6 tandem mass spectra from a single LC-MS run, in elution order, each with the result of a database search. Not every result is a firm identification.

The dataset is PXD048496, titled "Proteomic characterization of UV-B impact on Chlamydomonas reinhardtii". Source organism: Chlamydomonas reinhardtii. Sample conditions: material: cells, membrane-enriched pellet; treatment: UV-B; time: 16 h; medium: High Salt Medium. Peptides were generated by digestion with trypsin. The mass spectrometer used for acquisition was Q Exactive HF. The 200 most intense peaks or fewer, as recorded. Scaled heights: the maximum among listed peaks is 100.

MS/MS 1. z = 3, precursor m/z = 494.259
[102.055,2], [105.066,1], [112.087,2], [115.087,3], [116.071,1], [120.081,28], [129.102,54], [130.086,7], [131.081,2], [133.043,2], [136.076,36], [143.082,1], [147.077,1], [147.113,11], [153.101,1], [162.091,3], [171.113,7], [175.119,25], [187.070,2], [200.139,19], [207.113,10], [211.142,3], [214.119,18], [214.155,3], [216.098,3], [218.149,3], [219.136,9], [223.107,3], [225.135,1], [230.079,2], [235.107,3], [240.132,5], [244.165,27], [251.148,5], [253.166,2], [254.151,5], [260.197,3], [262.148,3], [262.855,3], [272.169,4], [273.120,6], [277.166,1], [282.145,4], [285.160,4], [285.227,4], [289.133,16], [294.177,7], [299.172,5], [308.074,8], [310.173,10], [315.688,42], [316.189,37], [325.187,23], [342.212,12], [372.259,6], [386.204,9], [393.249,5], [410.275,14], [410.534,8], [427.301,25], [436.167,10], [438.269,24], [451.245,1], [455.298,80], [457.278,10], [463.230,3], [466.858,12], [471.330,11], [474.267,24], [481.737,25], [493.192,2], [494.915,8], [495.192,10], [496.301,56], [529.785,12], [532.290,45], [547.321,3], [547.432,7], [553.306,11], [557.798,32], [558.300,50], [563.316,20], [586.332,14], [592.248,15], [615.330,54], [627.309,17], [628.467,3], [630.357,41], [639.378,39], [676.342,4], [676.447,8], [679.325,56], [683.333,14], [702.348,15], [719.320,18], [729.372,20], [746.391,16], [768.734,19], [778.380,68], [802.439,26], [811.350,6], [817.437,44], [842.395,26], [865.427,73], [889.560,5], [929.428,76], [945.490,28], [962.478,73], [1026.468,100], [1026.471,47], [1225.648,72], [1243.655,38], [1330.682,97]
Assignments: 147.113 -> y1, 244.165 -> y2, 372.259 -> y3, 532.290 -> y4, 679.325 -> y5, 842.395 -> y6, 929.428 -> y7, 1026.471 -> y8, 627.309 -> y10++, 342.212 -> b3, 455.298 -> b4, 639.378 -> b6, 802.439 -> b7, 129.102 -> y1-H2O, 130.086 -> y1-NH3, 615.330 -> y5-CH4SO, 865.427 -> y7-CH4SO, 962.478 -> y8-CH4SO, 211.142 -> b2-NH3, 325.187 -> b3-NH3, 438.269 -> b4-NH3, 427.301 -> a4, 436.167 -> M(+15.99)C(+57.02)K internal, 495.192 -> PSYM(+15.99) internal, 133.043 -> immonium C(cam), 136.076 -> immonium Y
Possible sequences:
- KVNIPSYM(+15.99)C(+57.02)KPK (almost certain)

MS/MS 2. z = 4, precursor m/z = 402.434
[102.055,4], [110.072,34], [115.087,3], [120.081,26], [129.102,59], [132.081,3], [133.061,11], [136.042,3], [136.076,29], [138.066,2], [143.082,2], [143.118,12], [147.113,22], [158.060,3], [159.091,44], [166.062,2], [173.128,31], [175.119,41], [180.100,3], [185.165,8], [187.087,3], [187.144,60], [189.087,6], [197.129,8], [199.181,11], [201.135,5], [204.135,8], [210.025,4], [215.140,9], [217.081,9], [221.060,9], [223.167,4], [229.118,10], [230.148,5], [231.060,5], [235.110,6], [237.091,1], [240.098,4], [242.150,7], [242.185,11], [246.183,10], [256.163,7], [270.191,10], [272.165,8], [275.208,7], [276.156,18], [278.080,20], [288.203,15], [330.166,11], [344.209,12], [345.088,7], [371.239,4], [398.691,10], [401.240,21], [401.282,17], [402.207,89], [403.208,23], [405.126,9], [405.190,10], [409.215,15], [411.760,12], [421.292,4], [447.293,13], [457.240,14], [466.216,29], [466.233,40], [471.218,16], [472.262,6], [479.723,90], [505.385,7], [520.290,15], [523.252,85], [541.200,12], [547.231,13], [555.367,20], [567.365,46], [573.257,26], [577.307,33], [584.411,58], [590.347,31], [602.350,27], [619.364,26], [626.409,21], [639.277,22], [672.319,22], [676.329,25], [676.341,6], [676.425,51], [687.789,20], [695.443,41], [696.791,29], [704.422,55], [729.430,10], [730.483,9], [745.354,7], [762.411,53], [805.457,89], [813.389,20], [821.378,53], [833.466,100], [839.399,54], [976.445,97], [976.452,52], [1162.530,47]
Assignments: 813.389 -> y6, 976.445 -> y7, 1162.530 -> y8, 639.277 -> y9++, 696.791 -> y10++, 215.140 -> b2, 330.166 -> b3, 138.066 -> y1-H2O, 398.691 -> y6-NH3++, 479.723 -> y7-H2O++, 573.257 -> y8-NH3++, 687.789 -> y10-H2O++, 197.129 -> b2-H2O, 187.144 -> a2, 577.307 -> YERK internal, 102.055 -> immonium E, 110.072 -> immonium H, 136.076 -> immonium Y, 159.091 -> immonium W
Possible sequences:
- TLDDWYERKEDH (highly likely)

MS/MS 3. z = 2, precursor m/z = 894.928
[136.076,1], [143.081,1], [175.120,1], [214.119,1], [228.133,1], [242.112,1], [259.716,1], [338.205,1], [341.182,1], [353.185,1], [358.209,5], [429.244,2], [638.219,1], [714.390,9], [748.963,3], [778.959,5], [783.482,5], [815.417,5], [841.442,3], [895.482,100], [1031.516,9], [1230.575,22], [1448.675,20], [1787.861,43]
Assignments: 175.120 -> y1, 1230.575 -> y10, 1448.675 -> y12, 242.112 -> b3, 341.182 -> b4, 214.119 -> a3, 136.076 -> immonium Y
Possible sequences:
- GPSVFAGYYKDEAQTR (about even)

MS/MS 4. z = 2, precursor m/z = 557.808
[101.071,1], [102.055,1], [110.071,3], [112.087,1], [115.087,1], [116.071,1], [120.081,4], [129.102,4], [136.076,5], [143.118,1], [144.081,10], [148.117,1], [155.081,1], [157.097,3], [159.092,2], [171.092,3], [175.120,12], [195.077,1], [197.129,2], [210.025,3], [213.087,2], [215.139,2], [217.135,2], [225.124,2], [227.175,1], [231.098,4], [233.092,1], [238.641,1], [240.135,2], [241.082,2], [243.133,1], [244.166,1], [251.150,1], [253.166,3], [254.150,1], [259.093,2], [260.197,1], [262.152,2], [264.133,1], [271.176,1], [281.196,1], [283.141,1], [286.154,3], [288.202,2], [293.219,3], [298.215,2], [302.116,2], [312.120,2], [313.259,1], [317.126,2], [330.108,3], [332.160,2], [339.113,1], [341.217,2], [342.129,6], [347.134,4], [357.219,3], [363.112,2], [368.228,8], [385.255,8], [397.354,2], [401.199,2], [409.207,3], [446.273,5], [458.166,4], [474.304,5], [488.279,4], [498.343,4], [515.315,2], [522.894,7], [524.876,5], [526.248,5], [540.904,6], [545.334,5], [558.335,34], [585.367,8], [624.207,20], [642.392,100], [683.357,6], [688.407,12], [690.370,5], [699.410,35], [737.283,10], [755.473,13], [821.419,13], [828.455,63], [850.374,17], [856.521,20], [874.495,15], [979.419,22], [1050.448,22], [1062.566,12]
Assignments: 175.120 -> y1, 288.202 -> y2, 385.255 -> y3, 498.343 -> y4, 585.367 -> y5, 642.392 -> y6, 755.473 -> y7, 856.521 -> y8, 259.093 -> b2, 271.176 -> y2-NH3, 368.228 -> y3-NH3, 241.082 -> b2-H2O, 342.129 -> b3-H2O, 102.055 -> a1, 231.098 -> a2, 401.199 -> ETLG internal, 112.087 -> immonium R-NH3
Possible sequences:
- EETLGSLPIR (almost certain)

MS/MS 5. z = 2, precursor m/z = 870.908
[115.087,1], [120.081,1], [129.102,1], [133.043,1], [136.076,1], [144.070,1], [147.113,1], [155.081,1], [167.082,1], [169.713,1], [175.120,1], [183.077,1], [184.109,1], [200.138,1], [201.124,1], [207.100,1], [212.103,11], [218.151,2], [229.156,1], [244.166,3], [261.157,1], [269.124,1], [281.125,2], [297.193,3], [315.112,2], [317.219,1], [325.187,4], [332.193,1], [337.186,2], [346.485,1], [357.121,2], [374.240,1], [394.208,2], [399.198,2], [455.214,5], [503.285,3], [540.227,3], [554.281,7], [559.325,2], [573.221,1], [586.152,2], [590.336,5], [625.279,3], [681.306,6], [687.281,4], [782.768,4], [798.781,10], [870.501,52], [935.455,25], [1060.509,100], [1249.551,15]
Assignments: 147.113 -> y1, 218.151 -> y2, 317.219 -> y3, 374.240 -> y4, 503.285 -> y5, 1060.509 -> y10, 357.121 -> b3, 681.306 -> b6, 129.102 -> y1-H2O, 200.138 -> y2-H2O, 201.124 -> y2-NH3, 184.109 -> PN-CO internal, 212.103 -> PN internal, 325.187 -> PNI internal, 687.281 -> PNC(+57.02)SVE internal, 133.043 -> immonium C(cam)
Possible sequences:
- (-17.03)-QNMPNIPNC(+57.02)SVEGVAK (highly likely)

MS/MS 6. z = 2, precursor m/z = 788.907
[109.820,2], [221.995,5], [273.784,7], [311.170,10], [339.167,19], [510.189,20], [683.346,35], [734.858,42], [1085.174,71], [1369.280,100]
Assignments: 683.346 -> y5, 339.167 -> b4, 311.170 -> a4
Possible sequences:
- (-17.03)-QGVALDDLVYIMTR (about even)